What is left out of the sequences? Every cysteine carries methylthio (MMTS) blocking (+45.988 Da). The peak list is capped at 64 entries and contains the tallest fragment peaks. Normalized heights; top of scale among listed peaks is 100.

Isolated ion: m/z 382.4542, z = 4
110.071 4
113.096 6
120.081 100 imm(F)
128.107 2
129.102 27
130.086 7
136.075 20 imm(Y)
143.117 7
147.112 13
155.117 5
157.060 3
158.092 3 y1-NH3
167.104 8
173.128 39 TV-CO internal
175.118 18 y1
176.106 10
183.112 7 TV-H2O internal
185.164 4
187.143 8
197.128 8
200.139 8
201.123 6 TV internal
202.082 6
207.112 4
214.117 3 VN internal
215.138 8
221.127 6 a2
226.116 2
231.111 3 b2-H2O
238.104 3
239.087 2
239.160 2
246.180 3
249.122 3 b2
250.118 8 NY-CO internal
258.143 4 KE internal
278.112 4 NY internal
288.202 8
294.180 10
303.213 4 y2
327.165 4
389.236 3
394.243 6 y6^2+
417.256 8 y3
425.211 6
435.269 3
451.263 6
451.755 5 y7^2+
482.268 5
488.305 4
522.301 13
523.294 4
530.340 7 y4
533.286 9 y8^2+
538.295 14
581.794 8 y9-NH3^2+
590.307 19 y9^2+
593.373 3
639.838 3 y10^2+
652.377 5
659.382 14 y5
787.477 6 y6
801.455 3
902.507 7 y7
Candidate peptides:
- FTVNYDKEINKR: 0.99
Molecular formula: C68H107N19O21
Error: -0.8 ppm
Bonds covered: 10 of 11
Order not shown by the fragments: F1-T2

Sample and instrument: The specimen is from Saccharomyces cerevisiae. Conditions of this sample: material: whole cell lysate, affinity pulldown eluate; medium: YPD; time: mid-exponential phase. Peptides were generated by digestion with trypsin. What were the spectra measured on? Q Exactive.